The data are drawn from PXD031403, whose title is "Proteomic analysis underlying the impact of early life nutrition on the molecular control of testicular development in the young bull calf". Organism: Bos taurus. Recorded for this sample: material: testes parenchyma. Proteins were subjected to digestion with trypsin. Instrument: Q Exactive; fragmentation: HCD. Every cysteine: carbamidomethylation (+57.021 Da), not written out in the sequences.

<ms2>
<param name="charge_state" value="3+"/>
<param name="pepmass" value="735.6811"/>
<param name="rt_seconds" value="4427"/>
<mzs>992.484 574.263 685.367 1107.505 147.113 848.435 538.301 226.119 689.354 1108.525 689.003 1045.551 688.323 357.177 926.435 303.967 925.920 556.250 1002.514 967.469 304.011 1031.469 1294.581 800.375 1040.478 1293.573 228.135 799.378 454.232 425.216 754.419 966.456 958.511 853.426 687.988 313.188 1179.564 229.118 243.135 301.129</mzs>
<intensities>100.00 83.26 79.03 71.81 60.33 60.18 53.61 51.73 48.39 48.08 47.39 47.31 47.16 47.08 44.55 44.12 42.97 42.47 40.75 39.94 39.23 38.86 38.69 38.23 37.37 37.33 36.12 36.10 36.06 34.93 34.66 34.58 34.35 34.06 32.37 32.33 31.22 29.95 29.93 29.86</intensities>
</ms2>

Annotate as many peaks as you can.
301.129 [b2+], 357.177 [internal QLD], 425.216 [y3+], 454.232 [internal PQLD], 538.301 [y4+], 556.250 [b5-H2O+], 574.263 [b5+], 685.367 [y5+], 799.378 [b7+], 848.435 [y6+], 992.484 [y8+], 1107.505 [y9+], 1293.573 [y11+], 1294.581 [y11+ 13C]

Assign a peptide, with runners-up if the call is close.
* YHTTAPQLDADGSYFLYSR (99%)